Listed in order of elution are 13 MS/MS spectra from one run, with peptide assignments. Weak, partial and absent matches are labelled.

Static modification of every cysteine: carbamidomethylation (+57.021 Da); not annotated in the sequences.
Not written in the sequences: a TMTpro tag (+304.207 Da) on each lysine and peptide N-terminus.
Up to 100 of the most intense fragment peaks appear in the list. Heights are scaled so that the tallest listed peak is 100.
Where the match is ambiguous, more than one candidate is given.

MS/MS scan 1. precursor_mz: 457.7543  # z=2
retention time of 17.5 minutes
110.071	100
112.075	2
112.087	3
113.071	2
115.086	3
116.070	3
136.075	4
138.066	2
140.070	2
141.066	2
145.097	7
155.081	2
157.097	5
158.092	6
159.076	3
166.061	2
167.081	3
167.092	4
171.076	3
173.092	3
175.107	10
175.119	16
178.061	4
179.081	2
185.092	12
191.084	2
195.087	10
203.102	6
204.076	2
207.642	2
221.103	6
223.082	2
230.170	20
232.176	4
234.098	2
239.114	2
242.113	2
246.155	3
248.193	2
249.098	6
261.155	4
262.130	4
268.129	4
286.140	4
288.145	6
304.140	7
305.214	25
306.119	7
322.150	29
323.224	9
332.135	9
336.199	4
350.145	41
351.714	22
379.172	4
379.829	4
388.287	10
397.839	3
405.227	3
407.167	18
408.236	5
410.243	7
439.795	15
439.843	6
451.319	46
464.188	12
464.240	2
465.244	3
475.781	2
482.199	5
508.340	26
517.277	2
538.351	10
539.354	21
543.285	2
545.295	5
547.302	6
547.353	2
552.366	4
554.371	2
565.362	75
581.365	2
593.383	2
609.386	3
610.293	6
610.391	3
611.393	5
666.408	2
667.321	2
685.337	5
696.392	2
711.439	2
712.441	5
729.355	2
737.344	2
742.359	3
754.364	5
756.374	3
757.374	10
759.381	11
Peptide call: unassigned

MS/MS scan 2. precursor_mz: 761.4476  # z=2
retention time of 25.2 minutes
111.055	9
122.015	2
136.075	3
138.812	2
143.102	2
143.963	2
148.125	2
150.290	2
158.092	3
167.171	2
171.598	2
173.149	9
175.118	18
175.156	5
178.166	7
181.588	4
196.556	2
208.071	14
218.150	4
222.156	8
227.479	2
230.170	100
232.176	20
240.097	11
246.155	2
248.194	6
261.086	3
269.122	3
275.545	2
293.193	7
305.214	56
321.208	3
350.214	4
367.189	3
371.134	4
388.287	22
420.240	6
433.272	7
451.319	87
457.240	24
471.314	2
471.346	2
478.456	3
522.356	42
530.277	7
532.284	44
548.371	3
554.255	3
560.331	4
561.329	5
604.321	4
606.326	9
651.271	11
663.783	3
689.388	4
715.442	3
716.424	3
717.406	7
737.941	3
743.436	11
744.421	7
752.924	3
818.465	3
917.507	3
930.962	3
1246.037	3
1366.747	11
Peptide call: no peptide assigned

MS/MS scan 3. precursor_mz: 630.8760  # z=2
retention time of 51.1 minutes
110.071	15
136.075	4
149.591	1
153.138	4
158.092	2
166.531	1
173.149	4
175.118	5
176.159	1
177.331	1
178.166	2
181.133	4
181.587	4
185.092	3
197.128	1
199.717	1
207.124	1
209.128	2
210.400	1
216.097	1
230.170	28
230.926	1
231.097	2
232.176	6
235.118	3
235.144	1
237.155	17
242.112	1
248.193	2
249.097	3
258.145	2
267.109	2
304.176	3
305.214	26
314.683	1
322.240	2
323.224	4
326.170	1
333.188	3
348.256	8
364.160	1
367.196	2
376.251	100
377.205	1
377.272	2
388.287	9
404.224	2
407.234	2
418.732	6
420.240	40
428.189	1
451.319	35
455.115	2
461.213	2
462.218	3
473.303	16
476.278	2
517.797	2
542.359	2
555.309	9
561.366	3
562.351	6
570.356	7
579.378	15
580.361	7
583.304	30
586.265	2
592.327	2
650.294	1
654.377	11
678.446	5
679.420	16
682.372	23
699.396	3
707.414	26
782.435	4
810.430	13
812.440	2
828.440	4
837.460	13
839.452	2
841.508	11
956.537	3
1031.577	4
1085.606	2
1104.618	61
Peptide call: no reliable match

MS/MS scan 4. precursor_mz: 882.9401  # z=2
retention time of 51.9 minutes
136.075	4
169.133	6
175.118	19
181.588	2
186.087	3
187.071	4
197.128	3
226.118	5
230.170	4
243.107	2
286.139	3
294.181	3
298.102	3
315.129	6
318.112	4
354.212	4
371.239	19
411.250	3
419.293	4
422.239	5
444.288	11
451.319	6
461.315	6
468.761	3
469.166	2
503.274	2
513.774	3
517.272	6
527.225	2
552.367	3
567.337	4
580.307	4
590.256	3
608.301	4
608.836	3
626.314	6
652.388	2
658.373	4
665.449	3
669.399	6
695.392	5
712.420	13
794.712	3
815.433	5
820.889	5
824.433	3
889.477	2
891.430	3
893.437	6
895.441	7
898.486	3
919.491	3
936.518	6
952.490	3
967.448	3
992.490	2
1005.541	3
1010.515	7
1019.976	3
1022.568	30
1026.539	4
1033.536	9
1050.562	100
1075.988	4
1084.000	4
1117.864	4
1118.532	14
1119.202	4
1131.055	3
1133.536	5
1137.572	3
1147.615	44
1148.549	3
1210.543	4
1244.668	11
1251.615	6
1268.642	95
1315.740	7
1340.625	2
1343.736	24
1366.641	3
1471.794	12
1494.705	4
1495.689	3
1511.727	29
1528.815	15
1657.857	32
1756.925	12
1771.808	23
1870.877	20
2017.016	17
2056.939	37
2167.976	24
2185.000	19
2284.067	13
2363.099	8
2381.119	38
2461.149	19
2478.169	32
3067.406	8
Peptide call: unidentified

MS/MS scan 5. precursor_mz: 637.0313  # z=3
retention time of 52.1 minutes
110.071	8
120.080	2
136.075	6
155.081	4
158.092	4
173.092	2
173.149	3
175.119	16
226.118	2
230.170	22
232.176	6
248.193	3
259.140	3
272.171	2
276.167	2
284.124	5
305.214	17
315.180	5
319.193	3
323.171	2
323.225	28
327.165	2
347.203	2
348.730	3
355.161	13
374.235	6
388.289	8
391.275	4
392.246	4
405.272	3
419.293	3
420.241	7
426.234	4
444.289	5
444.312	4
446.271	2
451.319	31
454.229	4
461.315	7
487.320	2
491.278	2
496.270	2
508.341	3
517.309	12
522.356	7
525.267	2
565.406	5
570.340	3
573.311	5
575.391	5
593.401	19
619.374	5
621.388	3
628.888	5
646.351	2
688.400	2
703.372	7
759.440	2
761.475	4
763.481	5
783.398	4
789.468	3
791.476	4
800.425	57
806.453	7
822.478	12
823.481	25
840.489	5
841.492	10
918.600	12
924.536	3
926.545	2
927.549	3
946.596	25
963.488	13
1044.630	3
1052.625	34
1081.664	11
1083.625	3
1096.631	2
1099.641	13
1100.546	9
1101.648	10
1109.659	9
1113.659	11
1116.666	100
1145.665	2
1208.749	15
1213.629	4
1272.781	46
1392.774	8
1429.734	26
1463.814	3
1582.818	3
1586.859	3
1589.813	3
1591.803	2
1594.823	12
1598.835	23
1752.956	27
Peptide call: RNGPQAPPGRGAVTAR
Match confidence: 50%
Labelled peaks:
175.119  y1
347.203  y3
446.271  y4
517.309  y5
491.278  y10^2
461.315  b1
1392.774  b11
1463.814  b12
158.092  y1-NH3
420.241  b5-H2O^2
305.214  tag ion

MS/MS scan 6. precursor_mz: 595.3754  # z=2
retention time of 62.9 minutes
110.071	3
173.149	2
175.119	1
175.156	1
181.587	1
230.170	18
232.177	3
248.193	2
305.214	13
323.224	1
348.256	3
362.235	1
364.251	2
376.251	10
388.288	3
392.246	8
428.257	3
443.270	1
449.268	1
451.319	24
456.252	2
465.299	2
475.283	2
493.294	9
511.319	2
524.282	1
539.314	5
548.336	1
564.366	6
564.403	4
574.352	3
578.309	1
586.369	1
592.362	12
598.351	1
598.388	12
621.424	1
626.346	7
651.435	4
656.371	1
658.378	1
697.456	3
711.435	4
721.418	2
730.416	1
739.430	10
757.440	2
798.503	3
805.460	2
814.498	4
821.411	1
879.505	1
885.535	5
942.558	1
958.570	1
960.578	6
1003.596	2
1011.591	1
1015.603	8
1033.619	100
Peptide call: none found

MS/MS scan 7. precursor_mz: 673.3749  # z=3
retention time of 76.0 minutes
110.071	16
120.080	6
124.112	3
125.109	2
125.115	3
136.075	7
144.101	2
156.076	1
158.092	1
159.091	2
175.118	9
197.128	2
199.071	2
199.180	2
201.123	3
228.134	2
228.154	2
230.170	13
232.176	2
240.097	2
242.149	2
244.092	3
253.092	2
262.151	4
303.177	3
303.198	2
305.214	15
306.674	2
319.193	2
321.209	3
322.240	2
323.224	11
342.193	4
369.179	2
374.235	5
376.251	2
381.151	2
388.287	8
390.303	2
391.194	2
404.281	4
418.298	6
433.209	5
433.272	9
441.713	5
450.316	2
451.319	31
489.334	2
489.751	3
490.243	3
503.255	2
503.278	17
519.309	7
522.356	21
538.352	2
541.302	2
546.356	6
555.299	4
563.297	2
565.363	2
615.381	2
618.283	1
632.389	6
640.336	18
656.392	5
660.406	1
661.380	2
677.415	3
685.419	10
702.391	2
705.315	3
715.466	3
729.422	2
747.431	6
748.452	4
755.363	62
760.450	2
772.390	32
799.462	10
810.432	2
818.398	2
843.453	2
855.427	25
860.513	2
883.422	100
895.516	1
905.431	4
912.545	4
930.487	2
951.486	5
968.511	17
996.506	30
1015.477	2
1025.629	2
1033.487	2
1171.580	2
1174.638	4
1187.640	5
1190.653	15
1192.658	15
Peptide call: no peptide assigned

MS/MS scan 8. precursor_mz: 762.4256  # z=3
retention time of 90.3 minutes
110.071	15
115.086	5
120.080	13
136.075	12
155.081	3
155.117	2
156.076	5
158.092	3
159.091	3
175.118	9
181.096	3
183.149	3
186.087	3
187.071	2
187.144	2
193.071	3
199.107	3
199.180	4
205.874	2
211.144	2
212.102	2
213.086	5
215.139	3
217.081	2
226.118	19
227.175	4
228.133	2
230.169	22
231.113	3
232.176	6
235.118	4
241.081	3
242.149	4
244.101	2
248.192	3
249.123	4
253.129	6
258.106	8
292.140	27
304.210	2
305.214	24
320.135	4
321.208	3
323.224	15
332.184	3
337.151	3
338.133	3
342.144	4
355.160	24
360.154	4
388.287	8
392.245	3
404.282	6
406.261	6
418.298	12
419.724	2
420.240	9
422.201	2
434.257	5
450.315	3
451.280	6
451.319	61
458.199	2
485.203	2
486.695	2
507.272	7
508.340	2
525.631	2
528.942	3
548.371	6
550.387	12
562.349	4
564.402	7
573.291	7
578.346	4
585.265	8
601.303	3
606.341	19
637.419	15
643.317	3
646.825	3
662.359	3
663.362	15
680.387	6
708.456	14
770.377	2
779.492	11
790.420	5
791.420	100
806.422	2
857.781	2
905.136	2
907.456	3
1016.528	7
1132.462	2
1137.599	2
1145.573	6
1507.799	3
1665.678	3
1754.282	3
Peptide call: no confident match

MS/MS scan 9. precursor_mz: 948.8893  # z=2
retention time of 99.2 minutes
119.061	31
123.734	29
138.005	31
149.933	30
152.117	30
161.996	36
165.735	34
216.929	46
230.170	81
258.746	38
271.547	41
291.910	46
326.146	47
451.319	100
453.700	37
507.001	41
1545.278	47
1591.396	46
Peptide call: unidentified

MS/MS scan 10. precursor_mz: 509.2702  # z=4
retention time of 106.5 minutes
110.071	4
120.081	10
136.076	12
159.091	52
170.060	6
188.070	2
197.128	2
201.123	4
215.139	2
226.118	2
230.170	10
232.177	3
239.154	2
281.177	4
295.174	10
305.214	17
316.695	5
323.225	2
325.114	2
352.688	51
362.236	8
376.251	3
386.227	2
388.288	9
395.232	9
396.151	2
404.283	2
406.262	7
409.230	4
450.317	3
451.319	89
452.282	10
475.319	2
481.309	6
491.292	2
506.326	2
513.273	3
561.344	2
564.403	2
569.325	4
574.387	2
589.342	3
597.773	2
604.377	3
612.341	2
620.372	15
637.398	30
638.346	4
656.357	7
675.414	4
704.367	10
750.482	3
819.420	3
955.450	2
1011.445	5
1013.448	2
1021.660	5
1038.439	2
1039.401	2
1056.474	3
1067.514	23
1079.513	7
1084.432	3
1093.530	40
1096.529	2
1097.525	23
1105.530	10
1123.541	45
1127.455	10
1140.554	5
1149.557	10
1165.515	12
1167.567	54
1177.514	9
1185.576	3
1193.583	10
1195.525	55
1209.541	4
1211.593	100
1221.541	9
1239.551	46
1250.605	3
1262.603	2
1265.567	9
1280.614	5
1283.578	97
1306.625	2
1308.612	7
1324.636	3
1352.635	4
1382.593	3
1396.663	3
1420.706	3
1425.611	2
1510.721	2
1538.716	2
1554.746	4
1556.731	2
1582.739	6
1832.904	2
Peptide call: not identified

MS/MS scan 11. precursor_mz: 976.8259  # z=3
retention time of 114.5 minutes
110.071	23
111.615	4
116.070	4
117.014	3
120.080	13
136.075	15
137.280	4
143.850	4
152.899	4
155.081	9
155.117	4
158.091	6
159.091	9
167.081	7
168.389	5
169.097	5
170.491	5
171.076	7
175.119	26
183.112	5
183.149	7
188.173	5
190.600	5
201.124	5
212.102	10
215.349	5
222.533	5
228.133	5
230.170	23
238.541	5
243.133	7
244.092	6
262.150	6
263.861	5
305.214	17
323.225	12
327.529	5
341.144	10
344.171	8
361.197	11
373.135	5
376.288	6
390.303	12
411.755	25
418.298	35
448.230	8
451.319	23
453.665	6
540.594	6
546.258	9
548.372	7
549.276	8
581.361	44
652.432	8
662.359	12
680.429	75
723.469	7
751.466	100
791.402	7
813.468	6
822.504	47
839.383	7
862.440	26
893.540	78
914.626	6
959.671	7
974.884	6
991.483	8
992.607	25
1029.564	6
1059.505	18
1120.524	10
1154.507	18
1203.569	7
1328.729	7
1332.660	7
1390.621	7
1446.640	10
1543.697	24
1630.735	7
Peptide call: unknown

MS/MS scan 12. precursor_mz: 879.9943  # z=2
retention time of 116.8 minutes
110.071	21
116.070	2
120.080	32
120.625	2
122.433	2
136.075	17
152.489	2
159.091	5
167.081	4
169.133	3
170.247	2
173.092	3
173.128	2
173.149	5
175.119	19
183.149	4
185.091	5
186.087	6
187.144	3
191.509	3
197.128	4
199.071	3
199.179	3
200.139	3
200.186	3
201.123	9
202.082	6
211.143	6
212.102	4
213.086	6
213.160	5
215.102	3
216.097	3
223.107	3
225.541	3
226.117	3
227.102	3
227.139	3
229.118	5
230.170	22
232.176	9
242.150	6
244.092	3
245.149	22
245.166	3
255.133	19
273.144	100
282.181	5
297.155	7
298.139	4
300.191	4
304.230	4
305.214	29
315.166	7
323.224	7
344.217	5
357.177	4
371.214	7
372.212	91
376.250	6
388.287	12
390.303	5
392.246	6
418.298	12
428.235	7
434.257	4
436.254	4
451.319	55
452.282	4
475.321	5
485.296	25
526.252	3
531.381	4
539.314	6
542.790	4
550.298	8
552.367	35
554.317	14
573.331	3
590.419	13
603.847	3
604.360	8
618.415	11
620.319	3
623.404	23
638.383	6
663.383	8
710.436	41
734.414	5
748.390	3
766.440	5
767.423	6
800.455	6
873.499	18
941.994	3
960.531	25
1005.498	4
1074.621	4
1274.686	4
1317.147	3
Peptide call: not identified

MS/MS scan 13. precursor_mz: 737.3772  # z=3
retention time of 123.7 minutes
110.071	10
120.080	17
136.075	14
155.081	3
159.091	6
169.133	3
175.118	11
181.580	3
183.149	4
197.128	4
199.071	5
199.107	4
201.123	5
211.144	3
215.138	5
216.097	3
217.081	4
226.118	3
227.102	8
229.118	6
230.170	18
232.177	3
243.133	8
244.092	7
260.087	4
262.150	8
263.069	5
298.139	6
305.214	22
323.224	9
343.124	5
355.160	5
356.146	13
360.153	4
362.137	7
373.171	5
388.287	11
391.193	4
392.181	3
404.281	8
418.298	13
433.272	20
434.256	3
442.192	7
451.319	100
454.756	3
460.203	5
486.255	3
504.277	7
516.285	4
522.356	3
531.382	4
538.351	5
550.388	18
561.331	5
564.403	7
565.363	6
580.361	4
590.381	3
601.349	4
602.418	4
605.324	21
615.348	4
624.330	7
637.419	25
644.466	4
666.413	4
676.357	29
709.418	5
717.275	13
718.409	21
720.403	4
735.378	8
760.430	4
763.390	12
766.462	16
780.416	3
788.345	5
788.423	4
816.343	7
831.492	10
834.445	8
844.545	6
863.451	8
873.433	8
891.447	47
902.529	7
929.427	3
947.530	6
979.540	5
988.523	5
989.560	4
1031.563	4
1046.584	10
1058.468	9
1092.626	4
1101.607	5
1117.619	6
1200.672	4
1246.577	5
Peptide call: not identified

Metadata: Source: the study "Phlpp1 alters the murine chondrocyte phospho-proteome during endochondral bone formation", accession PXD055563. The sample analysed here came from Mus musculus. Recorded for this sample: material: chondrocytes; extract: total protein (unenriched); fraction: 03. Protease: trypsin. Tandem mass spectra were obtained on Orbitrap Fusion Lumos.